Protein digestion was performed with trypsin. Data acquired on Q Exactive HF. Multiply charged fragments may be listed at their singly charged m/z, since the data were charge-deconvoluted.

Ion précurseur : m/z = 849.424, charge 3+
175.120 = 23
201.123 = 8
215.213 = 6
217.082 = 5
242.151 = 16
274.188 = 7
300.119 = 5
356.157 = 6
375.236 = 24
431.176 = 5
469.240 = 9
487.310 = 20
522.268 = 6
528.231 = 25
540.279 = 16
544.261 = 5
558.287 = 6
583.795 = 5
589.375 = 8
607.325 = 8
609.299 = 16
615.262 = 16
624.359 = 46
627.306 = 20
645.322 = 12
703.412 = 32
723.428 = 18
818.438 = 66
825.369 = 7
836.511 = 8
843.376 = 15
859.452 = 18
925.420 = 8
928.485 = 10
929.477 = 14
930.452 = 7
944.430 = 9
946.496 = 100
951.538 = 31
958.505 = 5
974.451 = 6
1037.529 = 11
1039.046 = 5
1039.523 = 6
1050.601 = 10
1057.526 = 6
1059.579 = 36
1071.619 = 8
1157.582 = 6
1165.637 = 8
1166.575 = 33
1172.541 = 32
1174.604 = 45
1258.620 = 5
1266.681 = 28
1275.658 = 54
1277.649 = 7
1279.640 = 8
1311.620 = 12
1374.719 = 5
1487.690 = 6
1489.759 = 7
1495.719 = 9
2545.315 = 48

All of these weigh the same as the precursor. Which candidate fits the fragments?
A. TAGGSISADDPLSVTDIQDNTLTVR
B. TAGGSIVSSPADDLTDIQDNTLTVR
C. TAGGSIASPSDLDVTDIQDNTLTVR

C, which is TAGGSIASPSDLDVTDIQDNTLTVR. The b and y ion matches total 14 for A, 12 for B and 18 for C.

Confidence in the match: 99%
Assigned peaks: 175.120 -> y1 | 201.123 -> internal SI | 217.082 -> internal TD | 242.151 -> internal IQ | 274.188 -> y2 | 300.119 -> internal PSD | 356.157 -> b5-H2O | 375.236 -> y3 | 431.176 -> internal SDLD | 469.240 -> b6-H2O | 528.231 -> internal PSDLD | 540.279 -> b7-H2O | 558.287 -> b7 | 589.375 -> y5 | 627.306 -> b8-H2O | 645.322 -> b8 | 703.412 -> y6 | 818.438 -> y7 | 928.485 -> y8-H2O | 929.477 -> y8-NH3 | 944.430 -> b11 | 946.496 -> y8 | 1057.526 -> b12 | 1059.579 -> y9 | 1157.582 -> y10-NH3 | 1172.541 -> b13 | 1174.604 -> y10 | 1258.620 -> y11-NH3 | 1275.658 -> y11 | 1374.719 -> y12 | 1487.690 -> b16 | 1489.759 -> y13